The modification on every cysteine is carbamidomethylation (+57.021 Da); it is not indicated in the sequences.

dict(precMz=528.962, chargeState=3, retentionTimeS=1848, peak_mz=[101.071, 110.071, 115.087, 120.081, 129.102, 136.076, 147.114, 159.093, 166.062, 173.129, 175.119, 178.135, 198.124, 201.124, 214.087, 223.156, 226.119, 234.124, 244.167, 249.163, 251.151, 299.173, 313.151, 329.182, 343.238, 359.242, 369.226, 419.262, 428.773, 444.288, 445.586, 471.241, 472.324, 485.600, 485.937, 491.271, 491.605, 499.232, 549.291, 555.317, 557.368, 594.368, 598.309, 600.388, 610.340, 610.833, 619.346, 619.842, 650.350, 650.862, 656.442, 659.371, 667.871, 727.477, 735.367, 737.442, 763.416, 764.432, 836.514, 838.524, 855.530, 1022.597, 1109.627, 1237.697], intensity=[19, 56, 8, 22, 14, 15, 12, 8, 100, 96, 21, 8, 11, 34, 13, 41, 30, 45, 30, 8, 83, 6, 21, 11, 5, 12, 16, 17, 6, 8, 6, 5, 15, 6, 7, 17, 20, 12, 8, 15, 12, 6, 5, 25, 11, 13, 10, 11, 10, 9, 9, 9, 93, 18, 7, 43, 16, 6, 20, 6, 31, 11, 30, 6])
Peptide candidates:
1. IHPQSWVHQIALR | 0.99
Formula: C73H113N23O17
Observed mass: 1583.864 Da
Labelled peaks: immonium Q (101.071), immonium H (110.071), immonium W (159.093), y1 (175.119), PQ-CO internal (198.124), a2 (223.156), PQ internal (226.119), b2 (251.151), PQS internal (313.151), y3 (359.242), y6++ (369.226), y11+++ (445.586), y4 (472.324), y12+++ (491.271), y12+++ isotope (491.605), PQSW internal (499.232), y9++ (555.317), y5 (600.388), y10-H2O++ (610.340), y10-NH3++ (610.833), y10++ (619.346), y10++ isotope (619.842), y11++ (667.871), y6 (737.442), y7 (836.514), y8 (1022.597), y9 (1109.627), y10 (1237.697)

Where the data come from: Species: Homo sapiens. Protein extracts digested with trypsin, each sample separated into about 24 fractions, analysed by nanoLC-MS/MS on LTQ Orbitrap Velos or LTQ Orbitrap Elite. Digestion protease: trypsin. Tandem mass spectra were obtained by HCD.